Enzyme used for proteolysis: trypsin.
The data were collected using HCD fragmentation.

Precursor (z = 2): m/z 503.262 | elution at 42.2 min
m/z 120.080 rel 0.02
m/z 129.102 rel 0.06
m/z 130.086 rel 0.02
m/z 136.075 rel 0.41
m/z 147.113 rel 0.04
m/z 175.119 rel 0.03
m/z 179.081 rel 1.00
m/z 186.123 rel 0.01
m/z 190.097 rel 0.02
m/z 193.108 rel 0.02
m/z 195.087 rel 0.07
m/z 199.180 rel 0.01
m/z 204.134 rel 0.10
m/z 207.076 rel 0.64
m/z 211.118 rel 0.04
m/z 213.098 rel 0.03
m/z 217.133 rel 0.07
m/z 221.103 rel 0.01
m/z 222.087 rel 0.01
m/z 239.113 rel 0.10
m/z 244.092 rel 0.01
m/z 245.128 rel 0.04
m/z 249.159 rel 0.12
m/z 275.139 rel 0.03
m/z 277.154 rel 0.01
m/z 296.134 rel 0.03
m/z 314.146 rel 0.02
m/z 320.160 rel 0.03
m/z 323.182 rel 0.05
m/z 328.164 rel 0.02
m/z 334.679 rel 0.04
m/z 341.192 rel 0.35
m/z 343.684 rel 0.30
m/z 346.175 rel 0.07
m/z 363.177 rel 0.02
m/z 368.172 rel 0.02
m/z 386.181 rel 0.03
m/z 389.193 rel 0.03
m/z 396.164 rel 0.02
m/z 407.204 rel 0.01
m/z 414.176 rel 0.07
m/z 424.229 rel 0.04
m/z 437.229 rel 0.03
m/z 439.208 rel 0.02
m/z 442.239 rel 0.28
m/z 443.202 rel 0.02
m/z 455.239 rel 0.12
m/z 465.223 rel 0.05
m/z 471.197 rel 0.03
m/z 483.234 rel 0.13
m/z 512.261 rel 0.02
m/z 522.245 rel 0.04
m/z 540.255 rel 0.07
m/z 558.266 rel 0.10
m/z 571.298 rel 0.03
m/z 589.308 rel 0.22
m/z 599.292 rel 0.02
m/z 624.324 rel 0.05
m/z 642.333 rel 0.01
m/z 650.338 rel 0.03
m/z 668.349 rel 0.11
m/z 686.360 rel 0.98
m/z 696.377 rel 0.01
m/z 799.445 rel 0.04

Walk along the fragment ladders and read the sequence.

The precursor's neutral mass is 1004.509 Da, given m/z 503.262 and charge 2+.

From the C-terminus, the y series, with water plus one proton (19.018) as its origin:
y1 147.113: +128.095 = K
y2 204.134: +57.021 = G
y3 341.192: +137.058 = H
y4 442.239: +101.047 = T
y5 589.308: +147.069 = F
y6 686.360: +97.052 = P
y7 799.445: +113.085 = L/I
Subtract the last y ion from the whole peptide (MH+): 206.07 = Y with the terminal +43.01

b series from the N-terminal end, starting value H+ (1.007):
b1 207.076: +206.069 = Y with the terminal +43.01
b2 320.160: +113.084 = L/I

matched_peptide = [Carbamyl]-YIPFTHGK; calculated_mass = 1004.508 Da. The masses do not tell L from I, so that choice is not read from the ladders.

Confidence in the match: almost certain
Peak assignments: 147.113: y1, 204.134: y2, 341.192: y3, 442.239: y4, 589.308: y5, 686.360: y6, 343.684: y6^2, 799.445: y7, 207.076: b1, 320.160: b2, 129.102: y1-18, 130.086: y1-17, 186.123: y2-18, 323.182: y3-18, 424.229: y4-18, 571.298: y5-18, 668.349: y6-18, 334.679: y6-18^2, 179.081: a1, 195.087: HG internal, 211.118: TH-28 internal, 217.133: PF-28 internal, 221.103: TH-18 internal, 239.113: TH internal, 245.128: PF internal, 296.134: THG internal, 328.164: PFT-18 internal, 346.175: PFT internal, 368.172: FTH-18 internal, 386.181: FTH internal, 443.202: FTHG internal, 483.234: PFTH internal, 540.255: PFTHG internal, 120.080: immonium F, 136.075: immonium Y